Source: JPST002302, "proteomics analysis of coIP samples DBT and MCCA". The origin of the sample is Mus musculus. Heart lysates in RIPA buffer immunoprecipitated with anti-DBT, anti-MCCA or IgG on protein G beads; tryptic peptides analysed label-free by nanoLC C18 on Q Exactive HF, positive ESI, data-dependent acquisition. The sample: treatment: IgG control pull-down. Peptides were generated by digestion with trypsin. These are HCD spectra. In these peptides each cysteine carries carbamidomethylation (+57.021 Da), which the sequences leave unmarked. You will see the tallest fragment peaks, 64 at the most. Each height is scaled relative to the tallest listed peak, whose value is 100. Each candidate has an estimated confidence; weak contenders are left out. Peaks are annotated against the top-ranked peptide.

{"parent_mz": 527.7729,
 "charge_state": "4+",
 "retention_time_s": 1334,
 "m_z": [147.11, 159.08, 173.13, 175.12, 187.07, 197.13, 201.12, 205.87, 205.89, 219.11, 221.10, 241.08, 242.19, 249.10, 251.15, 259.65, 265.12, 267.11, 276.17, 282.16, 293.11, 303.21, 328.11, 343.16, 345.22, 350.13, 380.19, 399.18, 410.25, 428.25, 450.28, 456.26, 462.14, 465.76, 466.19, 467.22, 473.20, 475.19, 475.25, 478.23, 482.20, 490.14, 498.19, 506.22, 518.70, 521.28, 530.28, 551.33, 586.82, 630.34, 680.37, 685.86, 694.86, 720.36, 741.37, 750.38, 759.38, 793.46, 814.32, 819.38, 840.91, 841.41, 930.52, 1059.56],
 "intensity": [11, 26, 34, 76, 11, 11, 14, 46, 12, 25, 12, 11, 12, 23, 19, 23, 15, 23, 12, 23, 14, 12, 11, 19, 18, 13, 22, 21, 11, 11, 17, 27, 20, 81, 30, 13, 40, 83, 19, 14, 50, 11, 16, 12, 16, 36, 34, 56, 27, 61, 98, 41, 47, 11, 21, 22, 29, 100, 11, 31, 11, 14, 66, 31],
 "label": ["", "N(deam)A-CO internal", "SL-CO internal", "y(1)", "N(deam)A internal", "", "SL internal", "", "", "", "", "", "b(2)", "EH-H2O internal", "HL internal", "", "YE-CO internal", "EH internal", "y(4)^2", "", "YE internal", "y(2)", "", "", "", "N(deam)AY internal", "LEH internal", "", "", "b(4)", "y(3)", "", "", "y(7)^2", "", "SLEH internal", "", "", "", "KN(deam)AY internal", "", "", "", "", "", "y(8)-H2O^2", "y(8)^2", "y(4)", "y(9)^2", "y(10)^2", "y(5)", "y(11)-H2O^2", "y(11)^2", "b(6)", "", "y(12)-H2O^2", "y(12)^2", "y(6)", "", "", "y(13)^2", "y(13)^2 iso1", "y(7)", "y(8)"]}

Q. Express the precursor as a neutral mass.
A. With 1.00728 as the proton mass, (m/z − 1.00728) × 4 = 2107.062 Da.

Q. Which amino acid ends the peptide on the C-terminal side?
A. R (arginine).

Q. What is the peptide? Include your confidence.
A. LKN(deam)AYEESLEHLETFKR
Confidence: 0.95
Close rivals: none found

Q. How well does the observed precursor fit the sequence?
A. m/z (calc) = 527.7719; error = +1.9 ppm.

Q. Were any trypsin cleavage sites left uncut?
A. Cleavage did not occur after K2 and K16; the total is 2.

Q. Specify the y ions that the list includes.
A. y1, y2, y3, y4, y5, y6, y7, y8, y9, y10, y11, y12 and y13.

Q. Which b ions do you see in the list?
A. b2, b4 and b6.